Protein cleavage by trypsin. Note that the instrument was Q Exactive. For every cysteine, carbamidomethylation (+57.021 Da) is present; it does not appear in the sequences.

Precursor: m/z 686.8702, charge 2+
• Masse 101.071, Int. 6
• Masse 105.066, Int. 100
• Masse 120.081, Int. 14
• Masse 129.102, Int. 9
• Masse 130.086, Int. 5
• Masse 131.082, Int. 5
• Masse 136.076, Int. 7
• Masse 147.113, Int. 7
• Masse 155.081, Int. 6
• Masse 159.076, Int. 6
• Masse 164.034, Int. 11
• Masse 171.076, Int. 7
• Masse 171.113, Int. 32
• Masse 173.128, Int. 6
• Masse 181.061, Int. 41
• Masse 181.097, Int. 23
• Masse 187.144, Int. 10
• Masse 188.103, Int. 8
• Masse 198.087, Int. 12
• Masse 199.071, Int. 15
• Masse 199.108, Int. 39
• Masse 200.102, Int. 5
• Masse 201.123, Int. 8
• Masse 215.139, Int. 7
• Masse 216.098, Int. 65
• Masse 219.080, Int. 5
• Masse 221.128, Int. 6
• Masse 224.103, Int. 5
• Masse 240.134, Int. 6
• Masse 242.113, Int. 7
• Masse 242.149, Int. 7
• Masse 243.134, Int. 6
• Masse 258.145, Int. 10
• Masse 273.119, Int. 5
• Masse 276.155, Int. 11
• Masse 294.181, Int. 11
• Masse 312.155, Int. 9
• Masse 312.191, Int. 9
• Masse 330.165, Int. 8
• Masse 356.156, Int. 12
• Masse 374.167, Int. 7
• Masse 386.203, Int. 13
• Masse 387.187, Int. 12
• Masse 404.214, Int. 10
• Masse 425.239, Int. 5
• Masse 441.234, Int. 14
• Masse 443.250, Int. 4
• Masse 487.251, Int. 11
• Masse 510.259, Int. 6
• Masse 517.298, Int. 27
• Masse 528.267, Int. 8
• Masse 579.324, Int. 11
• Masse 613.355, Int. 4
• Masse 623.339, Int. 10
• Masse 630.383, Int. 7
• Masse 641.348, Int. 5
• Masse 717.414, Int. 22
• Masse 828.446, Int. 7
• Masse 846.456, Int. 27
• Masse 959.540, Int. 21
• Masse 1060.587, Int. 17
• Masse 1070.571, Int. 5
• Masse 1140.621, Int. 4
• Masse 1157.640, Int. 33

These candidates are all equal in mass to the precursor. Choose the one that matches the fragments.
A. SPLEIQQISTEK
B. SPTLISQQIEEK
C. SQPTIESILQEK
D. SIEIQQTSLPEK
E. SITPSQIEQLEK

Candidate C: SQPTIESILQEK. b and y ions with a match: 2 for A, 2 for B, 12 for C, 5 for D and 4 for E.

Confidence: confident, 99%
Interpreted peaks:
101.071,imm Q
129.102,y1-18
130.086,y1-17
147.113,y1
171.113,int PT-28
173.128,int SI-28
181.097,int PT-18
187.144,int TI-28
188.103,a2
198.087,b2-18
199.071,b2-17
199.108,int PT
201.123,int SI
215.139,int TI
216.098,b2
242.149,int LQ
243.134,int IE
258.145,y2-18
276.155,y2
294.181,int PTI-18
312.155,int IES-18
312.191,int PTI
330.165,int IES
386.203,y3-18
387.187,y3-17
404.214,y3
441.234,int PTIE
443.250,int IESI
510.259,b5-17
517.298,y4
528.267,int PTIES
579.324,y10(2+)
613.355,y5-17
630.383,y5
641.348,int PTIESI
717.414,y6
828.446,y7-18
846.456,y7
959.540,y8
1060.587,y9
1140.621,y10-17
1157.640,y10